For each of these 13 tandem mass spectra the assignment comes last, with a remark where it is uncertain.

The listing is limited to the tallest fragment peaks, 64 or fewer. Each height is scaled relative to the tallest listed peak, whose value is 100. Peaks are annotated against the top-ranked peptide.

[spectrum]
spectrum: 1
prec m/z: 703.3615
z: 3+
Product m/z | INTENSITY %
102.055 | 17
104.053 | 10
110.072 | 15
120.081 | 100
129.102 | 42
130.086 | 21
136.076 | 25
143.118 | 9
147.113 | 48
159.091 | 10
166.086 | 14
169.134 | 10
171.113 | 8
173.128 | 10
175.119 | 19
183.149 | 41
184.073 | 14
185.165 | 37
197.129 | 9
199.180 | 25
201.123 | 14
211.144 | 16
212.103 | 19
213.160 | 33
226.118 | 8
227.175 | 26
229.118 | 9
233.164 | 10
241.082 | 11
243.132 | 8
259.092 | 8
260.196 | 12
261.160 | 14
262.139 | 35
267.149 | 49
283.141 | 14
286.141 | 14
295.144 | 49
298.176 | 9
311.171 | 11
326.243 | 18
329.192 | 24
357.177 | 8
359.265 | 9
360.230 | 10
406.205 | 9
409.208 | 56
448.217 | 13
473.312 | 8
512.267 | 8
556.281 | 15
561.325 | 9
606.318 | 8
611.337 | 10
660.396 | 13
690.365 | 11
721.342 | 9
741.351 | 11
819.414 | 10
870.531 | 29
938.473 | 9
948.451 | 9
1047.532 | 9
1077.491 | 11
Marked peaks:
mz,ion
147.113,y1
359.265,y3
561.325,y5
690.365,y6
819.414,y7
948.451,y8
1077.491,y9
213.160,b2
326.243,b3
473.312,b4
129.102,y1-H2O
130.086,y1-NH3
185.165,a2
298.176,int. SPI
360.230,int. VIF
102.055,imm. E
120.081,imm. F
Proposed sequence: IVIFVC[+57.0215]SPIEEEESDLVK isolated at M+2 (confidence 99%)
Share of listed intensity explained: 34%
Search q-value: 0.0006
Precursor neutral mass: 2107.063 Da (M+2 peak)

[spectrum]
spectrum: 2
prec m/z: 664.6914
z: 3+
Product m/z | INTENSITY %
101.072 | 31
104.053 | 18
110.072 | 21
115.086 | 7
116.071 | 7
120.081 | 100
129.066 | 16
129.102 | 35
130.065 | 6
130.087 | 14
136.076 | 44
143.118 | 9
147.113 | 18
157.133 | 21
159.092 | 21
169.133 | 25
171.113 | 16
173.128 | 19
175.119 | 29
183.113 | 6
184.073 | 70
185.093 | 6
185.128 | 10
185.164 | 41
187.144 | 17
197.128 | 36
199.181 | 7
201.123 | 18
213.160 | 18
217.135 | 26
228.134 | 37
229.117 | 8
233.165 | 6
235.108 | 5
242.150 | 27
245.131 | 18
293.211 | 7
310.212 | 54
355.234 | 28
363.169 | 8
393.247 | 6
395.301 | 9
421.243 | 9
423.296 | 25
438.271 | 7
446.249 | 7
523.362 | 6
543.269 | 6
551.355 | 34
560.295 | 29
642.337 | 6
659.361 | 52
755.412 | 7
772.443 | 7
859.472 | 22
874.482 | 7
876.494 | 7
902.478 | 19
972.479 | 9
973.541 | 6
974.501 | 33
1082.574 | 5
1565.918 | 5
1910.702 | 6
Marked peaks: nothing assigned
Proposed sequence: unidentified
Precursor neutral mass: 1991.052 Da

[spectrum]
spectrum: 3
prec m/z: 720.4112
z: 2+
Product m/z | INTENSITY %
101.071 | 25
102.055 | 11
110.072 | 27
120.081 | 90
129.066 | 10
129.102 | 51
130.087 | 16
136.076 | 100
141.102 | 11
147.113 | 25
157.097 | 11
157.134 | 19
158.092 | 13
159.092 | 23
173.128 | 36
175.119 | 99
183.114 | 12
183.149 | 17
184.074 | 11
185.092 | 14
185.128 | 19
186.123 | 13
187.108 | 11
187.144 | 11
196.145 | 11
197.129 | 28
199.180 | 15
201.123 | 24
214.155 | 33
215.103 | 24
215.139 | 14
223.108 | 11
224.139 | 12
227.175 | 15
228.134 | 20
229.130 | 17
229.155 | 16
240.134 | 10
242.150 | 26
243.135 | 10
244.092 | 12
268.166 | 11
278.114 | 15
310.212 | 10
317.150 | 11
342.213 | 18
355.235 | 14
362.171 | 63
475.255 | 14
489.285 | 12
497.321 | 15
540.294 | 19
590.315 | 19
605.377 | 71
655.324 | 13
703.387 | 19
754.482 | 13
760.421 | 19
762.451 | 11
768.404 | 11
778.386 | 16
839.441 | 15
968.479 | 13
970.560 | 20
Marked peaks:
mz,ion
147.113,y1
590.315,y6
760.421,y8
970.560,y10
242.150,b2
355.235,b3
129.102,y1-H2O
130.087,y1-NH3
224.139,b2-H2O
101.071,a1
214.155,a2
Proposed sequence: QLLN[+0.9840]PIGISAGLDK (confidence 75%); alternatively QLLNPIGISAGLDK isolated at M+1 (confidence 10%)
Deamidation and a 13C precursor both add about 1 Da.
Precursor neutral mass: 1438.808 Da

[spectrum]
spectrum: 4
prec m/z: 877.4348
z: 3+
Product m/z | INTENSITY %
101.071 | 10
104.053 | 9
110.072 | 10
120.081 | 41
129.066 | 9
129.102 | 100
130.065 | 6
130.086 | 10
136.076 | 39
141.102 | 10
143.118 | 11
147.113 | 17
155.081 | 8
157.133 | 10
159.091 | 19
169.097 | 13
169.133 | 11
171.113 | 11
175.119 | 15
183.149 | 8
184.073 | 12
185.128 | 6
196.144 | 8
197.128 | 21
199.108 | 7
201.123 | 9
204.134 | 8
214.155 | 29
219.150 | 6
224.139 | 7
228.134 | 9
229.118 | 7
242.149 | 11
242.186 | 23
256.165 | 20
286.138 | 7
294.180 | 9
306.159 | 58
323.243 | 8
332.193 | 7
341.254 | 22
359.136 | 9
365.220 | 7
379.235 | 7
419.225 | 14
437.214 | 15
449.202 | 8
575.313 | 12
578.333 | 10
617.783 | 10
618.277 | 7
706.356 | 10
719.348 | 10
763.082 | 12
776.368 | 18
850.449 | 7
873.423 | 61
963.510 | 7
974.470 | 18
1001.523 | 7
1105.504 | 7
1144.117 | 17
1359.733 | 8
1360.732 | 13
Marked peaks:
mz,ion
175.119,y1
306.159,y2
719.348,y7
776.368,y8
873.423,y9
437.214,y9^2
974.470,y10
1105.504,y11
963.510,b9
706.356,b13^2
228.134,int. GGI
242.149,int. GIA
286.138,int. DGL
449.202,int. IYDG
104.053,imm. M
136.076,imm. Y
Proposed sequence: KAIYDGLTTYGLDLMTPGGGIADMR isolated at M+1 (confidence 90%)
Share of listed intensity explained: 32%
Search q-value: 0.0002
Precursor neutral mass: 2629.283 Da (M+1 peak)

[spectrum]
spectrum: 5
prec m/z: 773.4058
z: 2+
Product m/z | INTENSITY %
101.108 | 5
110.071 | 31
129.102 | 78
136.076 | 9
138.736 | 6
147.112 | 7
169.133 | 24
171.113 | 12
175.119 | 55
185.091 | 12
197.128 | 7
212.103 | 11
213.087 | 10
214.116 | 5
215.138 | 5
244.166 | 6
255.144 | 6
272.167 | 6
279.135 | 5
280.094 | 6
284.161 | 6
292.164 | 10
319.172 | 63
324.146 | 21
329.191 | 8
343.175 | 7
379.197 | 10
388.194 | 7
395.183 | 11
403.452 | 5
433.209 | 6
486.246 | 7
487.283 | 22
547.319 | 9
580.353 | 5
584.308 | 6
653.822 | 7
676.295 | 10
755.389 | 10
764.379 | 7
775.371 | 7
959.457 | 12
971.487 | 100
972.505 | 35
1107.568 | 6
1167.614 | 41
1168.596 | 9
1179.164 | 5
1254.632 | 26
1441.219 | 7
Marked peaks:
mz,ion
175.119,y1
319.172,y3
676.295,y7
775.371,y8
388.194,y8^2
971.487,y10
486.246,y10^2
1167.614,y12
584.308,y12^2
1254.632,y13
292.164,b2
379.197,b3
101.108,a1
169.133,int. PV-CO
185.091,int. SP
197.128,int. PV
214.116,int. VN
284.161,int. SPV
136.076,imm. Y
Proposed sequence: KYSPVPVVNAGN[+0.9840]GSR (confidence 95%)
Share of listed intensity explained: 52%
Precursor neutral mass: 1544.797 Da

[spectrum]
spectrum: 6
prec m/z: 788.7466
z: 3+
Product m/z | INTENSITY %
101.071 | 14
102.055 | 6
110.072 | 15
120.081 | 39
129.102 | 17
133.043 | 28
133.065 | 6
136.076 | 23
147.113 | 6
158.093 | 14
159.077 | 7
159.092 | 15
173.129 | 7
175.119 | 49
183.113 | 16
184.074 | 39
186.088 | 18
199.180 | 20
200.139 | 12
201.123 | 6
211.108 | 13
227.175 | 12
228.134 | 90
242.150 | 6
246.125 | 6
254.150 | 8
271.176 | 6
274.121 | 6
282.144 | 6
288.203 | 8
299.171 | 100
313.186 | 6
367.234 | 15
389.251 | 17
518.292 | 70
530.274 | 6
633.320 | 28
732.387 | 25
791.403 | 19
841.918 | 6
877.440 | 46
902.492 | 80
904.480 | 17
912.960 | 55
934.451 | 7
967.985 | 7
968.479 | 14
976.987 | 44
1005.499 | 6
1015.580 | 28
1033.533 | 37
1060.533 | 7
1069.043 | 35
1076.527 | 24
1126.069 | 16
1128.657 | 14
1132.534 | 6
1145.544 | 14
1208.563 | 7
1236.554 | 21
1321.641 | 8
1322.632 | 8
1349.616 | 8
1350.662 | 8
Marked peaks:
mz,ion
175.119,y1
288.203,y2
389.251,y3
518.292,y4
633.320,y5
732.387,y6
902.492,y8
1015.580,y9
1128.657,y10
791.403,y14^2
841.918,y15^2
877.440,y16^2
912.960,y17^2
976.987,y18^2
1033.533,y19^2
1069.043,y20^2
1126.069,y21^2
228.134,b2
299.171,b3
934.451,b9
1005.499,b10
1076.527,b11
1236.554,b12
158.093,y1-NH3
967.985,y18-H2O^2
968.479,y18-NH3^2
1060.533,y20-NH3^2
211.108,b2-NH3
282.144,b3-NH3
200.139,a2
271.176,a3
1208.563,a12
186.088,int. NA
199.180,int. LI-CO
227.175,int. LI
242.150,int. LQ
246.125,int. C[+57.0215]L-CO
274.121,int. C[+57.0215]L
313.186,int. ALQ
101.071,imm. Q
102.055,imm. E
133.043,imm. C(cam)
Proposed sequence: INALQAATEAAC[+57.0215]LILGVDETIR with a sodium ion in place of a proton (+21.982 Da); the site is not settled (confidence 90%)
Precursor neutral mass: 2363.218 Da

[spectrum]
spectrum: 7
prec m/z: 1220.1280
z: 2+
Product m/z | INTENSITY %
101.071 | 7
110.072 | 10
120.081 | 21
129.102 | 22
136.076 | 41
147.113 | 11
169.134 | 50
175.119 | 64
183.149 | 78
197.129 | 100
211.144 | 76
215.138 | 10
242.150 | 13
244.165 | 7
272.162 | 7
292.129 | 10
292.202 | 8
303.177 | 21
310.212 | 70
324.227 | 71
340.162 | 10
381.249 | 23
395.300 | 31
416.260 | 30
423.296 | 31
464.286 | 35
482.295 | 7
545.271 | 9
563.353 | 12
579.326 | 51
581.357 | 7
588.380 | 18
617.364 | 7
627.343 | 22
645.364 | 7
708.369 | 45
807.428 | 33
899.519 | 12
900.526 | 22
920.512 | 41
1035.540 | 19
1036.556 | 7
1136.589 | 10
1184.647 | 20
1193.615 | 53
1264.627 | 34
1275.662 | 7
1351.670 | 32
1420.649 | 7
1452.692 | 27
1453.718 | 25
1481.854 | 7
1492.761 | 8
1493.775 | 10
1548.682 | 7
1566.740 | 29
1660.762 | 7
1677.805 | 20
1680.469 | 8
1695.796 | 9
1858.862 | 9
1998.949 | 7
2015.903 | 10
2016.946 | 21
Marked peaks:
mz,ion
175.119,y1
303.177,y2
416.260,y3
579.326,y4
708.369,y5
807.428,y6
920.512,y7
1035.540,y8
1136.589,y9
1193.615,y10
1351.670,y12
1695.796,y15
1858.862,y16
2016.946,y18
197.129,b2
310.212,b3
423.296,b4
581.357,b6
1677.805,y15-H2O
1998.949,y18-H2O
292.202,b3-H2O
563.353,b6-H2O
169.134,a2
395.300,a4
183.149,int. PI-CO
211.144,int. PI
242.150,int. LQ
272.162,int. LGT
292.129,int. YQ
324.227,int. PIL
381.249,int. PILG
482.295,int. PILGT
101.071,imm. Q
136.076,imm. Y
Proposed sequence: VPILGTYQN[+0.9840]TSAGTDIVEYLQR (confidence 45%); alternatively VPILGTYQ[+0.9840]NTSAGTDIVEYLQR (confidence 35%)
The peaks do not settle the modification site.
Precursor neutral mass: 2438.241 Da

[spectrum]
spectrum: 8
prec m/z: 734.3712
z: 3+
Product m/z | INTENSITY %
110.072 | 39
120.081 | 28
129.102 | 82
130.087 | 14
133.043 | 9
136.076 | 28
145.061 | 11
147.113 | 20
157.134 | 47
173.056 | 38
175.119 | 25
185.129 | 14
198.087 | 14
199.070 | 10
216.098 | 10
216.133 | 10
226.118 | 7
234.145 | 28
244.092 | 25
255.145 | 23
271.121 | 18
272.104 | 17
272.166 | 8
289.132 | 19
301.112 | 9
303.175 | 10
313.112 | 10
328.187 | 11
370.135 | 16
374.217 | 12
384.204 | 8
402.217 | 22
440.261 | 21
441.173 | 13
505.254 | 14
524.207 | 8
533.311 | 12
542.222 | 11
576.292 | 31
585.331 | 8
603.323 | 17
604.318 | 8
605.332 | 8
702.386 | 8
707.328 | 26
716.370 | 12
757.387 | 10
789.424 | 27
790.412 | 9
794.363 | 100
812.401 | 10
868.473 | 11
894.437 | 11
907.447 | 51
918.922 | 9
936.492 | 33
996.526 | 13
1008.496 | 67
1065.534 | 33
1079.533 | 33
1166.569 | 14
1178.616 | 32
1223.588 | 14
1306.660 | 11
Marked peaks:
mz,ion
147.113,y1
234.145,y2
585.331,y5
757.387,y7
894.437,y8
1008.496,y17^2
185.129,b2
868.473,b8
996.526,b9
1306.660,b11
129.102,y1-H2O
130.087,y1-NH3
216.133,y2-H2O
918.922,b16-NH3^2
157.134,a2
110.072,imm. H
120.081,imm. F
136.076,imm. Y
Proposed sequence: AIMGRPLEQYFHGDHTLSK isolated at M+1 (confidence 90%)
Share of listed intensity explained: 34%
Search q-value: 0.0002
Precursor neutral mass: 2200.092 Da (M+1 peak)

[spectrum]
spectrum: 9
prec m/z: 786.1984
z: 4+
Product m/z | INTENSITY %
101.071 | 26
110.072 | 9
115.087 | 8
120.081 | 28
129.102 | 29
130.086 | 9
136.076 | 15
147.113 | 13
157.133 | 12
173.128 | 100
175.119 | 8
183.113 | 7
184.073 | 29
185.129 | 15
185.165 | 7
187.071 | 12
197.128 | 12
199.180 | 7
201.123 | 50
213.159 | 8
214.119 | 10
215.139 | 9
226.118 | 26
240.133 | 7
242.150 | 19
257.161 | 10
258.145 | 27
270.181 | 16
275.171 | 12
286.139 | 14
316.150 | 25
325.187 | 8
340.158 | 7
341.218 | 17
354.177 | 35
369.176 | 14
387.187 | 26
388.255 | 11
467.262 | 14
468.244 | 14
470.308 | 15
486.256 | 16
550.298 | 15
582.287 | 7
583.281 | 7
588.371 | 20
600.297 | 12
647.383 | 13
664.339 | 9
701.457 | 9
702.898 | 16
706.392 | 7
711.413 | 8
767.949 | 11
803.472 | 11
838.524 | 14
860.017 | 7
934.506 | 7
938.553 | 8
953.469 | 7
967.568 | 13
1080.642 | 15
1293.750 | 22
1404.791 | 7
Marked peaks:
mz,ion
147.113,y1
275.171,y2
388.255,y3
588.371,y5
701.457,y6
838.524,y7
967.568,y8
1080.642,y9
1293.750,y12
647.383,y12^2
711.413,y13^2
767.949,y14^2
803.472,y15^2
860.017,y16^2
201.123,b2
316.150,b3
387.187,b4
486.256,b5
600.297,b6
953.469,b9
129.102,y1-H2O
130.086,y1-NH3
257.161,y2-H2O
258.145,y2-NH3
1404.791,y13-NH3
702.898,y13-NH3^2
183.113,b2-H2O
369.176,b4-H2O
468.244,b5-H2O
582.287,b6-H2O
173.128,a2
157.133,int. LA-CO
185.129,int. LA
185.165,int. VL-CO
187.071,int. DA
197.128,int. IT-H2O
213.159,int. VL
214.119,int. VN
215.139,int. IT
226.118,int. PQ
242.150,int. QI
270.181,int. GVL
286.139,int. VDA
341.218,int. GVLA
354.177,int. PQQ
467.262,int. PQQI
101.071,imm. Q
110.072,imm. H
Proposed sequence: TVDAVNPQQITVGVLALQGGVIEHISLLQK isolated at M+1 (confidence 99%)
Share of listed intensity explained: 81%
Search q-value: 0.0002
Precursor neutral mass: 3140.764 Da (M+1 peak)

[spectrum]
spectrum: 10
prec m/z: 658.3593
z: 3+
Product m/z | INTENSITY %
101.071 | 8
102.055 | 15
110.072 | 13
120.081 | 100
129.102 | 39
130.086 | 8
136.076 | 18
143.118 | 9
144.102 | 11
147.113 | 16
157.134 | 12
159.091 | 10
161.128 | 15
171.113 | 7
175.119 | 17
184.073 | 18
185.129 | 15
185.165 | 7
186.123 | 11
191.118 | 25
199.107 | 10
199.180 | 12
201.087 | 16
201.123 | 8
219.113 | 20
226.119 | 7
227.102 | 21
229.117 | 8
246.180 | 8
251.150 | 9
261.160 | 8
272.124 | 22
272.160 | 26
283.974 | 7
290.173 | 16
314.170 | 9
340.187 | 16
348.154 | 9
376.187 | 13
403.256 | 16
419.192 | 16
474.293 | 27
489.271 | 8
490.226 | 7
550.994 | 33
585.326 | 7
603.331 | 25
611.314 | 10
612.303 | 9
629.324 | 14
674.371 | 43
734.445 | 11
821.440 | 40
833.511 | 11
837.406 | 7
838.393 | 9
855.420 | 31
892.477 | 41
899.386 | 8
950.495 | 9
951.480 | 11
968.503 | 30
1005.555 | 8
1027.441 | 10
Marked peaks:
mz,ion
147.113,y1
290.173,y2
403.256,y3
474.293,y4
603.331,y5
674.371,y6
821.440,y7
892.477,y8
1005.555,y9
186.123,b2
629.324,b6
855.420,b8
968.503,b9
129.102,y1-H2O
130.086,y1-NH3
272.160,y2-H2O
585.326,y5-H2O
199.107,b4-NH3^2
611.314,b6-H2O
612.303,b6-NH3
837.406,b8-H2O
838.393,b8-NH3
950.495,b9-H2O
951.480,b9-NH3
157.134,int. IA-CO
185.129,int. IA
191.118,int. AF-CO
201.087,int. AE
201.123,int. LD-CO
219.113,int. AF
227.102,int. PE
229.117,int. LD
272.124,int. AEA
314.170,int. EAL
340.187,int. PEL
348.154,int. FAE
419.192,int. AFAE
102.055,imm. E
120.081,imm. F
Proposed sequence: GKLDNTPELIAFAEALE[+14.0157]K (confidence 90%)
Share of listed intensity explained: 73%
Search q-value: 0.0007
Precursor neutral mass: 1972.056 Da

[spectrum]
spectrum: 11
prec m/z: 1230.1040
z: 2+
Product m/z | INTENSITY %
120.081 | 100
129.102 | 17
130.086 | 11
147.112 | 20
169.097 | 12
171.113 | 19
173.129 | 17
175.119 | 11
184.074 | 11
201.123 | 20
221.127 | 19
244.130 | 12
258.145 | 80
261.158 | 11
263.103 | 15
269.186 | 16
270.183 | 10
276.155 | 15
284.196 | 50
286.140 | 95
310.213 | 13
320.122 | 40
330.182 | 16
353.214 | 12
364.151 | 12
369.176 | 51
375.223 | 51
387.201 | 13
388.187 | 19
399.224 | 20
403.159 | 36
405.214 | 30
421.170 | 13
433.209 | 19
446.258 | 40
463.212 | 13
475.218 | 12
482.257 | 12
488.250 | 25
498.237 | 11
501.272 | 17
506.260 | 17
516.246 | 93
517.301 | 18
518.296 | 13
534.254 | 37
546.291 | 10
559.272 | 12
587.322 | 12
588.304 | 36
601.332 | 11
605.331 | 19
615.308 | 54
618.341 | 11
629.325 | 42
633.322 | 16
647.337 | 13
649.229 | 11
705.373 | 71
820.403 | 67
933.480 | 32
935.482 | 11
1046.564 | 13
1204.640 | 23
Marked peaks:
mz,ion
147.112,y1
276.155,y2
375.223,y3
446.258,y4
517.301,y5
618.341,y6
705.373,y7
820.403,y8
933.480,y9
1046.564,y10
1204.640,y12
201.123,b2
463.212,b4
633.322,b6
129.102,y1-H2O
130.086,y1-NH3
258.145,y2-H2O
330.182,b3-H2O
615.308,b6-H2O
173.129,a2
605.331,a6
171.113,int. GL
244.130,int. TAA
261.158,int. LF
263.103,int. FD
284.196,int. GLL
286.140,int. DGL
320.122,int. FDG
364.151,int. TFD
399.224,int. DGLL
421.170,int. TFDG
433.209,int. FDGL
120.081,imm. F
Proposed sequence: VTFDGLLFDMDGTIIDSTAAVEK isolated at M+1 (confidence 99%)
Share of listed intensity explained: 61%
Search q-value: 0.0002
Precursor neutral mass: 2458.193 Da (M+1 peak)

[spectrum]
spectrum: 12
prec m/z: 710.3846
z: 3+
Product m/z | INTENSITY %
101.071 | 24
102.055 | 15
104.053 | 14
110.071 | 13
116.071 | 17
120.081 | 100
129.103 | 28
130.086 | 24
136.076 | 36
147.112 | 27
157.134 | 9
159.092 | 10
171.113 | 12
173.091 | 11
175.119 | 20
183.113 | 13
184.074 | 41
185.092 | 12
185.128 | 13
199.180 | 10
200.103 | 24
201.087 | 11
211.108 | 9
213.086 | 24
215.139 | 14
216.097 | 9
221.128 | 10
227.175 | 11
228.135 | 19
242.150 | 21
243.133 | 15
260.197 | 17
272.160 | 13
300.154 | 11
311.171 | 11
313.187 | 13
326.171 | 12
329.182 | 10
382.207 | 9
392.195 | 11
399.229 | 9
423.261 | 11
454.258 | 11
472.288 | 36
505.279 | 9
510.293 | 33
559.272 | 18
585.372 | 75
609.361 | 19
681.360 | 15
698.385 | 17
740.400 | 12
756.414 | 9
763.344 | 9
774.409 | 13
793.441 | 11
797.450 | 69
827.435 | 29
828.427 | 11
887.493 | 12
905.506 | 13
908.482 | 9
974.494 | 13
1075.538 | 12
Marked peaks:
mz,ion
147.112,y1
260.197,y2
423.261,y3
510.293,y4
609.361,y5
740.400,y6
827.435,y7
974.494,y8
1075.538,y9
228.135,b2
329.182,b3
698.385,b7
129.103,y1-H2O
130.086,y1-NH3
211.108,b2-NH3
311.171,b3-H2O
382.207,b4-H2O
681.360,b7-NH3
242.150,int. AVA
272.160,int. TAV
313.187,int. AQL
101.071,imm. Q
102.055,imm. E
104.053,imm. M
120.081,imm. F
136.076,imm. Y
Proposed sequence: LNTAVAQLLETFSMVSYLK isolated at M+1 (confidence 99%)
Share of listed intensity explained: 46%
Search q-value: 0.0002
Precursor neutral mass: 2128.132 Da (M+1 peak)

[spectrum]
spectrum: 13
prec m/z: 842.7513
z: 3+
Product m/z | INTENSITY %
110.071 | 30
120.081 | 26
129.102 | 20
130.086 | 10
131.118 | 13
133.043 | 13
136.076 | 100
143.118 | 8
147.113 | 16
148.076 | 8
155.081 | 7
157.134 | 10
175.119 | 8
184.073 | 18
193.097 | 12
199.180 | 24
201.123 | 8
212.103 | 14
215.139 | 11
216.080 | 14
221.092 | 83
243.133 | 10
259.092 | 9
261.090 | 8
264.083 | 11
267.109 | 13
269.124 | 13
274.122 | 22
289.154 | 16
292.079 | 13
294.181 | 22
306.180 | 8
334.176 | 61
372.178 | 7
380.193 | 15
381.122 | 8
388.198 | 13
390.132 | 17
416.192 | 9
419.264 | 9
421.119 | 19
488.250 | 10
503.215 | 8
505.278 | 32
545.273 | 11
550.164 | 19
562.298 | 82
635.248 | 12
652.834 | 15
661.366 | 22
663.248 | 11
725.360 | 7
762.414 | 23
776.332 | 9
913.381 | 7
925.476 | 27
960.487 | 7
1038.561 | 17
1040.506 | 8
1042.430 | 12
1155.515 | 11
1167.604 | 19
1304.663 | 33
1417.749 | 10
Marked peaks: nothing assigned
Proposed sequence: unidentified
Precursor neutral mass: 2525.232 Da

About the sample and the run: Biological source: Neurospora crassa. Experimental condition: strain: FGSC 2489; genotype: wild type; medium: Vogel's salts, pre-grown on 2% sucrose; treatment: glucomannodextrins; dose: 2 mM; time: 2 minute. The digestion used trypsin. Instrument = Q Exactive.